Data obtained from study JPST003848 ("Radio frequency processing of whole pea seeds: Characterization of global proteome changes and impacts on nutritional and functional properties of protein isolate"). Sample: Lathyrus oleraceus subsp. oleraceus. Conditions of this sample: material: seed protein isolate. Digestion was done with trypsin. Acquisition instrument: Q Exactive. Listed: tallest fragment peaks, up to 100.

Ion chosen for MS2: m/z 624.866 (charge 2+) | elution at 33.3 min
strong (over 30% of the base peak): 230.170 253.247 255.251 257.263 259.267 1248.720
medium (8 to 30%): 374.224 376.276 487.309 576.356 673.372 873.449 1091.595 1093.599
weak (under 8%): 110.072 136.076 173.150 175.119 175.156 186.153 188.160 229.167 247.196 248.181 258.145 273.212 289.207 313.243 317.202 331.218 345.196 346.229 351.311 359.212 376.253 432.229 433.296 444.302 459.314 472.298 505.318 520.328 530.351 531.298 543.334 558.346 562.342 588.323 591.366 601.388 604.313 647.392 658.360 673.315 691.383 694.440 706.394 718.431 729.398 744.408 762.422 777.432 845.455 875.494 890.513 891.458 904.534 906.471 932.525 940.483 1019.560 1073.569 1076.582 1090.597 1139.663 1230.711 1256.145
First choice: (tmt)-SGLADAEK(tmt) (0.99)
Modifications: a TMT 6/10/11-plex tag on the N-terminus and a TMT 6/10/11-plex tag on K8 | Formula: C48[13C]8H95N11[15N]2O18 | Theoretical neutral mass: 1247.7127 Da | Matched intensity: 37% | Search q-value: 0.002 | Observed mass: 1247.717 Da | Order not shown by the fragments: none
Labelled peaks: {"230.17": "cleaved tag", "289.21": "a(1)", "317.20": "b(1)", "346.23": "a(2)", "374.22": "b(2)", "376.28": "y(1)", "459.31": "a(3)", "487.31": "b(3)", "505.32": "y(2)", "530.35": "a(4)", "558.35": "b(4)", "576.36": "y(3)", "673.37": "b(5)", "691.38": "y(4)", "744.41": "b(6)", "762.42": "y(5)", "845.46": "a(7)", "873.45": "b(7)", "932.53": "y(7)", "1248.72": "precursor"}